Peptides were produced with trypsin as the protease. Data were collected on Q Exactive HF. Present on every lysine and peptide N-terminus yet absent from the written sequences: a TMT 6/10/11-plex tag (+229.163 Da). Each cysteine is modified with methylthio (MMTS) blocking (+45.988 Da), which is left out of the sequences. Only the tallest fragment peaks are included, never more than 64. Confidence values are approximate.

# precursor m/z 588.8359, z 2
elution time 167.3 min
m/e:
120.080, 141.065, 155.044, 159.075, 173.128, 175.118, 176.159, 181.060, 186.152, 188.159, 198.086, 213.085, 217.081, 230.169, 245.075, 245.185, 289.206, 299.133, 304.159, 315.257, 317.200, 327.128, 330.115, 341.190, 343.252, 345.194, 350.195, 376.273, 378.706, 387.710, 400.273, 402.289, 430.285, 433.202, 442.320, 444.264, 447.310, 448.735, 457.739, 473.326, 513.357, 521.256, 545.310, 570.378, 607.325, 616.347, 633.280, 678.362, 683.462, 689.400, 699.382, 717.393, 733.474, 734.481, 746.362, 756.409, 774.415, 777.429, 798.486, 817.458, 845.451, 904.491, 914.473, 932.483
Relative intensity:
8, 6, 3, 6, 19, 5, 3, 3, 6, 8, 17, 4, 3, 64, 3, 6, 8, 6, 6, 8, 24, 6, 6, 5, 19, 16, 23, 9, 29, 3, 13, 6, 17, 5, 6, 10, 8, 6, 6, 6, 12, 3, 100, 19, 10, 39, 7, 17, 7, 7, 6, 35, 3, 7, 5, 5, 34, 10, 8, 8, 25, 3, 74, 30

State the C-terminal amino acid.
Leucine or isoleucine (L/I)

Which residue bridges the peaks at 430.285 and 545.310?
The residue mass of aspartate (D) is 115.027, which matches the gap of 115.025.

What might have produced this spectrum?
SLDATGASIL, near certain, 99%

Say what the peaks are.
141.065  int TG-H2O
159.075  int TG
230.169  whole tag
245.185  y2
289.206  a1
317.200  b1
402.289  a2
430.285  b2
545.310  b3
616.347  b4
689.400  a5
699.382  b5-H2O
717.393  b5
756.409  b6-H2O
774.415  b6
817.458  a7
845.451  b7
904.491  a8
914.473  b8-H2O
932.483  b8

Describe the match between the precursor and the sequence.
Error in ppm: -2.4 (calculated m/z 588.8373).